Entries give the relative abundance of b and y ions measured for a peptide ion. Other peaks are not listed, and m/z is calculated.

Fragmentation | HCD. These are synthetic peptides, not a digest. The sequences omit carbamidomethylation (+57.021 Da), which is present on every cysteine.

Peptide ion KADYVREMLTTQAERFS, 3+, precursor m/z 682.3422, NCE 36
106.050, int 4 <y1>;
200.139, int 8 <b2>;
253.118, int 5 <y2>;
315.166, int 10 <b3>;
367.203, int 2 <b6^2>;
409.219, int 19 <y3>;
431.725, int 4 <b7^2>;
497.245, int 11 <b8^2>;
538.262, int 12 <y4>;
553.787, int 9 <b9^2>;
604.311, int 7 <b10^2>;
609.299, int 35 <y5>;
654.834, int 4 <b11^2>;
718.864, int 2 <b12^2>;
734.864, int 7 <y12^2>;
737.358, int 27 <y6>;
754.382, int 3 <b13^2>;
784.398, int 11 <y13^2>;
818.904, int 3 <b14^2>;
838.405, int 29 <y7>;
862.442, int 2 <b7>;
865.930, int 52 <y14^2>;
923.444, int 59 <y15^2>;
939.453, int 21 <y8>;
958.962, int 100 <y16^2>;
993.482, int 3 <b8>;
1052.537, int 5 <y9>;
1106.566, int 2 <b9>;
1183.578, int 3 <y10>;
1308.662, int 2 <b11>;
1312.620, int 2 <y11>

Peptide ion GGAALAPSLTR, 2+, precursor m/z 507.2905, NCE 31
175.119, int 4 <y1>;
186.087, int 27 <b3>;
257.124, int 30 <b4>;
276.167, int 3 <y2>;
287.171, int 7 <y5^2>;
322.690, int 2 <y6^2>;
370.208, int 13 <b5>;
389.251, int 1 <y3>;
441.246, int 8 <b6>;
476.283, int 2 <y4>;
573.336, int 100 <y5>;
644.373, int 81 <y6>;
757.457, int 50 <y7>;
828.494, int 11 <y8>

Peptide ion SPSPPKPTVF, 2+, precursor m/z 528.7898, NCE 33
166.086, int 70 <y1>;
185.092, int 82 <b2>;
265.155, int 10 <y2>;
272.124, int 24 <b3>;
344.705, int 2 <y6^2>;
369.177, int 5 <b4>;
393.231, int 39 <y7^2>;
396.716, int 3 <b8^2>;
436.747, int 1 <y8^2>;
446.250, int 6 <b9^2>;
463.255, int 31 <y4>;
485.274, int 7 <y9^2>;
591.350, int 6 <y5>;
594.325, int 4 <b6>;
688.403, int 43 <y6>;
785.456, int 100 <y7>;
792.425, int 18 <b8>;
872.488, int 31 <y8>;
891.493, int 19 <b9>

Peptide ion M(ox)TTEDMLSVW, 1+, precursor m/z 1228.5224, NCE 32
205.097, int 9 <y1>;
249.090, int 75 <b2>;
304.166, int 4 <y2>;
350.138, int 14 <b3>;
479.181, int 20 <b4>;
594.208, int 100 <b5>;
725.248, int 26 <b6>;
838.332, int 9 <b7>;
925.364, int 5 <b8>

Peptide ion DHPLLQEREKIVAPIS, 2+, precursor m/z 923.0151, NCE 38
110.071, int 13 <H immonium>;
219.134, int 5 <y2>;
253.093, int 100 <b2>;
316.187, int 21 <y3>;
350.146, int 8 <b3>;
387.224, int 5 <y4>;
463.230, int 6 <b4>;
576.314, int 3 <b5>;
623.831, int 6 <b10^2>;
680.373, int 4 <b11^2>;
729.907, int 1 <b12^2>;
1012.615, int 2 <y9>;
1141.658, int 2 <y10>;
1246.654, int 2 <b10>;
1269.716, int 3 <y11>;
1359.738, int 1 <b11>;
1382.800, int 3 <y12>;
1592.937, int 1 <y14>

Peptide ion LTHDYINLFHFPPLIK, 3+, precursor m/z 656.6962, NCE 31
147.113, int 44 <y1>;
187.144, int 13 <y3^2>;
215.139, int 7 <b2>;
260.197, int 19 <y2>;
352.198, int 9 <b3>;
373.281, int 1 <y3>;
426.261, int 28 <y7^2>;
429.211, int 3 <b7^2>;
467.225, int 10 <b4>;
470.334, int 9 <y4>;
485.753, int 2 <b8^2>;
499.795, int 5 <y8^2>;
556.337, int 1 <y9^2>;
567.386, int 100 <y5>;
613.358, int 7 <y10^2>;
627.817, int 21 <b10^2>;
630.288, int 9 <b5>;
669.900, int 6 <y11^2>;
701.351, int 28 <b11^2>;
714.455, int 44 <y6>;
743.372, int 12 <b6>;
749.878, int 12 <b12^2>;
751.432, int 12 <y12^2>;
798.404, int 8 <b13^2>;
808.945, int 31 <y13^2>;
851.514, int 32 <y7>;
854.946, int 17 <b14^2>;
857.415, int 29 <b7>;
877.475, int 19 <y14^2>;
911.488, int 2 <b15^2>;
927.999, int 2 <y15^2>;
970.499, int 22 <b8>;
998.582, int 11 <y8>;
1111.666, int 2 <y9>;
1117.568, int 19 <b9>;
1225.709, int 4 <y10>;
1254.627, int 2 <b10>;
1401.695, int 10 <b11>;
1501.857, int 2 <y12>